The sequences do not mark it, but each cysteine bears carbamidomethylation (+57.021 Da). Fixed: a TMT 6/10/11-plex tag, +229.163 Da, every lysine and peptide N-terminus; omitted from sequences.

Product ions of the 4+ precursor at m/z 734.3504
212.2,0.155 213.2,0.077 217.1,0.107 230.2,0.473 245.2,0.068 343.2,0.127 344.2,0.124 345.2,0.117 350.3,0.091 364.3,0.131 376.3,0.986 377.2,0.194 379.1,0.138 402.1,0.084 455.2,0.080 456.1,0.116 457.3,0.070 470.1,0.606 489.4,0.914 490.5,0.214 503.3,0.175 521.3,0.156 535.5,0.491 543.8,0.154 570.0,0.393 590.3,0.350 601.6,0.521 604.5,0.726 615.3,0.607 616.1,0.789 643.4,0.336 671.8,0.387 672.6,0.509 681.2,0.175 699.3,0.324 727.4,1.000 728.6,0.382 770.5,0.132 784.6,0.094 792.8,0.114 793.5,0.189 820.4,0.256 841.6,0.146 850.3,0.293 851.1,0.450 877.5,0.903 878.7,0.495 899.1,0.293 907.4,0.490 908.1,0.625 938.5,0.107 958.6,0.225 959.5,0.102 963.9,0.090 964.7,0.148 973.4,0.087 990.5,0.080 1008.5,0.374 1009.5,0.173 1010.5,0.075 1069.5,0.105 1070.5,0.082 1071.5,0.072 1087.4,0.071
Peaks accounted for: y1 +K (376.3); y2 +L (489.4); y2^2 (245.2); y3 +D (604.5); y5 +SE (820.4); y6 +G (877.5); y7 +M (1008.5); b2 +DG (402.1); b3 +T (503.3); b4 +S (590.3); b5 +H (727.4); b5^2 (364.3); b7 +PN (938.5); b7^2 (470.1); b8 +M (1069.5); b8^2 (535.5); b9^2 +C (615.3); b10^2 +L (671.8); b12^2 +QN (792.8); b13^2 +D (850.3); b14^2 +N (907.4); b15^2 +L (963.9); b13-18^2 (841.6); y1 iso1 (377.2); y2 iso1 (490.5); y7 iso1 (1009.5); b8 iso1 (1070.5)
Proposed peptide: DGTSHPNMCLQNDNLMGSEDLK
Probability correct: 99%
Modified residues: only the fixed ones
Precursor error: +0.1 ppm
Intensity explained: 54%
Backbone bonds with an ion: 17 of 21
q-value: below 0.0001
Neutral mass: 2933.372 Da

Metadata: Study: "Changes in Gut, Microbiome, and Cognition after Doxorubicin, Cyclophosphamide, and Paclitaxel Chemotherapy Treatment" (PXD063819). The sample was prepared from Mus musculus. Digestion was done with trypsin. Spectra from Orbitrap Eclipse. Low-resolution MS/MS; allow 0.5 m/z on fragment masses.